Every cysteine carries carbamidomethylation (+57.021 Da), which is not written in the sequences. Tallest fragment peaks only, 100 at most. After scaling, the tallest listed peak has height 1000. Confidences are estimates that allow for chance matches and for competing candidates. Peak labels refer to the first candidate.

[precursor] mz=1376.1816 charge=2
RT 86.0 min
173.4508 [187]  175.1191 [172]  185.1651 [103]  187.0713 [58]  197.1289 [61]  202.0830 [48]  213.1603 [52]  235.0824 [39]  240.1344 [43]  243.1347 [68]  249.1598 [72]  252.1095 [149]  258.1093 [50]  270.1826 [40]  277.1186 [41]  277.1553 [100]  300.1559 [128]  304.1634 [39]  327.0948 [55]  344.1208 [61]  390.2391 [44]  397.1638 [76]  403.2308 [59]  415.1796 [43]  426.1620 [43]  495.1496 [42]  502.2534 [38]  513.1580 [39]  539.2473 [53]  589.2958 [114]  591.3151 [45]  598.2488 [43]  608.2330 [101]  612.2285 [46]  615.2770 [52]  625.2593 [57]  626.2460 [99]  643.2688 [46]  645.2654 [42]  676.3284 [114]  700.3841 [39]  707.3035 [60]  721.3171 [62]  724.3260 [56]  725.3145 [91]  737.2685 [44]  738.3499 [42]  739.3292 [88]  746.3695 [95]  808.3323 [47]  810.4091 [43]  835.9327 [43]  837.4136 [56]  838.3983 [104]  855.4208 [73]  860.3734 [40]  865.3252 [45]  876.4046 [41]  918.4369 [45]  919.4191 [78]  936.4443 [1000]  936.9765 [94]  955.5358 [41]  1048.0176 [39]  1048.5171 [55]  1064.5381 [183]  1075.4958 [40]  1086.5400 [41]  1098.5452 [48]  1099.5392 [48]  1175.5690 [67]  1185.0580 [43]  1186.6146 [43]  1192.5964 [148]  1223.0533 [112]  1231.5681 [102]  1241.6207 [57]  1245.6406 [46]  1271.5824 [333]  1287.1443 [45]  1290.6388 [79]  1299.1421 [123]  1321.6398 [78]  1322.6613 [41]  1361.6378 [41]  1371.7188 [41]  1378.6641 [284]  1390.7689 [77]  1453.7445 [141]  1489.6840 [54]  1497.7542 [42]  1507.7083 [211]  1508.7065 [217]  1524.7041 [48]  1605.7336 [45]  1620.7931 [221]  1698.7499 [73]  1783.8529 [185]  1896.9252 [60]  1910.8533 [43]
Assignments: 936.44 y8; 1378.66 y12; 1620.79 y14; 1508.71 y13 13C; 1507.71 y13; 1783.85 y15; 1064.54 y9; 175.12 y1; 1192.60 y10; 300.16 internal GEL; 589.30 y5; 676.33 y6; 838.40 b9-NH3; 185.17 a2; 277.16 internal LY; 725.31 b8-NH3; 1321.64 y11; 919.42 y8-NH3; 855.42 b9; 249.16 internal LY-CO; 243.13 internal EL; 1175.57 y10-NH3; 344.12 internal GNGD; 1896.93 y16; 403.23 y3; 187.07 internal GE; 724.33 b8-H2O; 837.41 b9-H2O; 1489.68 y13-H2O; 539.25 b6-NH3; 213.16 b2; 258.11 internal EQ; 1098.55 y19^2; 918.44 y8-H2O; 390.24 internal LLY; 1361.64 y12-NH3; 270.18 b3; 304.16 y2
Peptide call: LVGNGDGELLYLEGEQKPYSGEVER
Probability: 99%
Mods: none
Formula: C120H187N31O43
Theoretical neutral mass: 2750.3399 Da
Intensity explained: 54%
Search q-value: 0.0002
Order taken from the database: L1-V2, N4-D6, G7-L9, P18-Y19, G21-E22

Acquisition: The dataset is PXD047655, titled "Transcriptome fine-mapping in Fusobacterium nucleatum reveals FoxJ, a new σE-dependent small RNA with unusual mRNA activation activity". The sample material stems from Fusobacterium nucleatum subsp. nucleatum ATCC 23726. Conditions of this sample: strain: ATCC 23726; material: cells; genome: NZ_CP028109.1. Digestion of the proteins employed trypsin. Mass spectrometer Orbitrap Fusion, fragmentation HCD.